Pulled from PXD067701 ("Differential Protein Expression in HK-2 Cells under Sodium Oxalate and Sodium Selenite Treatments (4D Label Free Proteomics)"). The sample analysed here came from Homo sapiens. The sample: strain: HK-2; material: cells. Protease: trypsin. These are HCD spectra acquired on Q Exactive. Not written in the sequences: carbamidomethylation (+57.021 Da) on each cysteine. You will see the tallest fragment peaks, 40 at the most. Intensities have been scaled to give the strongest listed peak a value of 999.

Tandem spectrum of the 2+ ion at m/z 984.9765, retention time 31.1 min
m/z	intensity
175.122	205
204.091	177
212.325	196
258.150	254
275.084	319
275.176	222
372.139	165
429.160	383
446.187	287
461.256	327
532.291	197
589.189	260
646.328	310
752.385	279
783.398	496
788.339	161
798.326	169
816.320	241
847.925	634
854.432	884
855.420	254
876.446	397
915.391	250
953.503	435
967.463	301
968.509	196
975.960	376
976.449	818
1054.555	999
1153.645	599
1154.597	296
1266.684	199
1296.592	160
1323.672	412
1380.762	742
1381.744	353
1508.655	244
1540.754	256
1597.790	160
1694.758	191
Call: CGGPGCGGLVTVAHNAWQK
Confidence: 99%
Mods: only the fixed ones
Theoretical neutral mass: 1967.9094 Da
Precursor error: +14.7 ppm
Matched intensity: 71%
Bond coverage: 15 of 18
Species: Homo sapiens
Stretches of unproven order: C1-G2, Q18-K19
What each peak is:
- y2, 275.176
- y3, 461.256
- y4, 532.291
- y5, 646.328
- y6, 783.398
- y7, 854.432
- y8, 953.503
- y9, 1054.555
- y11, 1266.684
- y13, 1380.762
- y14, 1540.754
- y15, 1597.790
- y16²⁺, 847.925
- y17²⁺, 876.446
- b3, 275.084
- b4, 372.139
- b5, 429.160
- b6, 589.189
- b9, 816.320
- b10, 915.391
- b16, 1508.655
- b17, 1694.758
- y2-NH3, 258.150
- prec-H2O²⁺, 975.960
- prec-NH3²⁺, 976.449